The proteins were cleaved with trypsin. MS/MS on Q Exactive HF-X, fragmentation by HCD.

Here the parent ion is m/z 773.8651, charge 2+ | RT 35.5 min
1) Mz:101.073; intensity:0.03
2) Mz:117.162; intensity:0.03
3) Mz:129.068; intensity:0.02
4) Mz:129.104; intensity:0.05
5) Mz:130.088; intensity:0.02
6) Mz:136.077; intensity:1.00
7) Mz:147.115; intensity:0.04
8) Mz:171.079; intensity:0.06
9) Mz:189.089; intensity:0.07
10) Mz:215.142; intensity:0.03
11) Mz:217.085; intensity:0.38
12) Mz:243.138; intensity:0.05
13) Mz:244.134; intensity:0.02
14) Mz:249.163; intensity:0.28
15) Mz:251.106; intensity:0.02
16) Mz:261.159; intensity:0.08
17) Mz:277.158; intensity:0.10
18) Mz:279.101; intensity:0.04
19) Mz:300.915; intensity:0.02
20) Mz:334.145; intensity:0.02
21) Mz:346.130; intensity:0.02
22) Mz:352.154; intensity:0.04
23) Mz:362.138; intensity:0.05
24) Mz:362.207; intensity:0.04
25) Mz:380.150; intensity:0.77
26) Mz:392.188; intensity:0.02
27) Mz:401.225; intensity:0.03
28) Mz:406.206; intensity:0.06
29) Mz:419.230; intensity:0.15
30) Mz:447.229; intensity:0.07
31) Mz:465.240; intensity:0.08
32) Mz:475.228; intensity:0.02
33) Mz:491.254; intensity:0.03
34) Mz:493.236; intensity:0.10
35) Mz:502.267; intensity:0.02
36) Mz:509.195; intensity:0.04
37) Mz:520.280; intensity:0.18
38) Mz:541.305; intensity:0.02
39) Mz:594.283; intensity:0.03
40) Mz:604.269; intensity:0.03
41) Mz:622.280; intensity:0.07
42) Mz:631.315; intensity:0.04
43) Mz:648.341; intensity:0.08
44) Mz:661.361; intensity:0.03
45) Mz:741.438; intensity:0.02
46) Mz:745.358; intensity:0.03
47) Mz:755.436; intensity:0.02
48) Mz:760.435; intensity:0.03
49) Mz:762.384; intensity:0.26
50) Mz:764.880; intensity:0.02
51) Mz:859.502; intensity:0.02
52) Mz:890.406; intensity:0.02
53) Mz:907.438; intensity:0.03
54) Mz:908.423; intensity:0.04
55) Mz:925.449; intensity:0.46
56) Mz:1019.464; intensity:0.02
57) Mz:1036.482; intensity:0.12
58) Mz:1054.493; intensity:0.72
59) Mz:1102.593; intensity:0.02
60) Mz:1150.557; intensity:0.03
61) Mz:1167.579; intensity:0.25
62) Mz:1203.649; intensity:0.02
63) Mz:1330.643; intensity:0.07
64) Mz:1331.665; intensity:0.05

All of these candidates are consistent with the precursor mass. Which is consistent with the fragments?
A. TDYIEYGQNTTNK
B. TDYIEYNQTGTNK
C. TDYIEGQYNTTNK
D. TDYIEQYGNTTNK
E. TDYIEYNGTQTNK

The peptide is TDYIEYNQTGTNK (B). How many b and y ions match? 12 for A, 15 for B, 11 for C, 11 for D and 13 for E.

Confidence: 99%
Assigned peaks: {"147.115": "y1", "261.159": "y2", "362.207": "y3", "419.230": "y4", "520.280": "y5", "648.341": "y6", "762.384": "y7", "925.449": "y8", "1054.493": "y9", "1167.579": "y10", "1330.643": "y11", "217.085": "b2", "380.150": "b3", "493.236": "b4", "622.280": "b5", "129.104": "y1-H2O", "130.088": "y1-NH3", "244.134": "y2-NH3", "502.267": "y5-H2O", "631.315": "y6-NH3", "745.358": "y7-NH3", "907.438": "y8-H2O", "908.423": "y8-NH3", "1036.482": "y9-H2O", "1150.557": "y10-NH3", "362.138": "b3-H2O", "475.228": "b4-H2O", "604.269": "b5-H2O", "189.089": "a2", "352.154": "a3", "465.240": "a4", "594.283": "a5", "215.142": "internal IE-CO", "243.138": "internal IE", "249.163": "internal YI-CO", "251.106": "internal DY-CO", "277.158": "internal YI", "279.101": "internal DY", "392.188": "internal DYI", "101.073": "imm Q", "136.077": "imm Y"}